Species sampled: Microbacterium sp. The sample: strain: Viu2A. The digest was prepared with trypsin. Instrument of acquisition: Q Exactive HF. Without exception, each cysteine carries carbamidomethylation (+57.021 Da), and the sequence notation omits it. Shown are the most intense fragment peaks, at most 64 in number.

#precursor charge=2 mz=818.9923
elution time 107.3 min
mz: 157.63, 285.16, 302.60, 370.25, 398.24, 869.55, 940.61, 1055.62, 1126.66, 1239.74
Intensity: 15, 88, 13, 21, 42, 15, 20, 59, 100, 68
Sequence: GLNILADAVKVTLGPR, probability 0.90
Elemental formula: C73H129N21O21
Precursor error: +1.7 ppm
Explained intensity: 89%
Bond coverage: 5 of 15
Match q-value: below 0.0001
Observed mass: 1635.970 Da
Order not shown by the fragments: G1-N3, D7-A8, V9-R16
Interpreted peaks: y11+ at 1126.66, b3+ at 285.16, y12+ at 1239.74, y10+ at 1055.62, b4+ at 398.24, a4+ at 370.25, y8+ at 869.55